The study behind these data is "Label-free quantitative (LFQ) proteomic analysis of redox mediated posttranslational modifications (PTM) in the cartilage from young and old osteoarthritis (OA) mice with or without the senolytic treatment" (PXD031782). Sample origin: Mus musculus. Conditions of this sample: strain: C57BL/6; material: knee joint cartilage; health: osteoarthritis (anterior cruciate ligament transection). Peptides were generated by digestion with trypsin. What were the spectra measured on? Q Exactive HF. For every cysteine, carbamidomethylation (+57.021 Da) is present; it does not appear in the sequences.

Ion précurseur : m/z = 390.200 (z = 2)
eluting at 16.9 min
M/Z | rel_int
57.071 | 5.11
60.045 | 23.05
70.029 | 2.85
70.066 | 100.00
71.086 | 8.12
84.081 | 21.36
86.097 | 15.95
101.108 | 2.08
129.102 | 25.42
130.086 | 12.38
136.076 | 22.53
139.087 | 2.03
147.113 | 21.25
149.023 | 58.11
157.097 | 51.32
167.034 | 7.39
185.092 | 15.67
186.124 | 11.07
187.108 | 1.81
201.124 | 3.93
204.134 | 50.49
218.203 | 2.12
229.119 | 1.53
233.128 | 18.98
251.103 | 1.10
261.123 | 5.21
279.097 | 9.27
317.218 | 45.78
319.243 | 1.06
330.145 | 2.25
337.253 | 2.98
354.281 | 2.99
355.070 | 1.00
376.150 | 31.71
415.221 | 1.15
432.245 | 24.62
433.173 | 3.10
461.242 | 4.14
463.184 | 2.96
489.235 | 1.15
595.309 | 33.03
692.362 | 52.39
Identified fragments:
| m/z | ion |
|---|---|
| 147.11 | y1 |
| 204.13 | y2 |
| 317.22 | y3 |
| 432.25 | y4 |
| 595.31 | y5 |
| 692.36 | y6 |
| 185.09 | b2 |
| 463.18 | b4 |
| 129.10 | y1-H2O |
| 130.09 | y1-NH3 |
| 186.12 | y2-H2O |
| 187.11 | y2-NH3 |
| 415.22 | y4-NH3 |
| 330.15 | b3-H2O |
| 60.05 | a1 |
| 157.10 | a2 |
| 201.12 | int. DI-CO |
| 229.12 | int. DI |
| 233.13 | int. PY-CO |
| 251.10 | int. YD-CO |
| 261.12 | int. PY |
| 279.10 | int. YD |
| 376.15 | int. PYD |
| 489.24 | int. PYDI |
| 70.07 | immonium P |
| 84.08 | immonium K-NH3 |
| 86.10 | immonium L/I |
| 101.11 | immonium K |
| 136.08 | immonium Y |
Possible identities:
1. SPYDIGK (confidence 99%)
PTMs: none | Elemental formula: C35H54N8O12 | Share of listed intensity explained: 86% | Backbone bonds with an ion: 6 of 6 | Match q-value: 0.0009 | Residues whose order the peaks leave open: none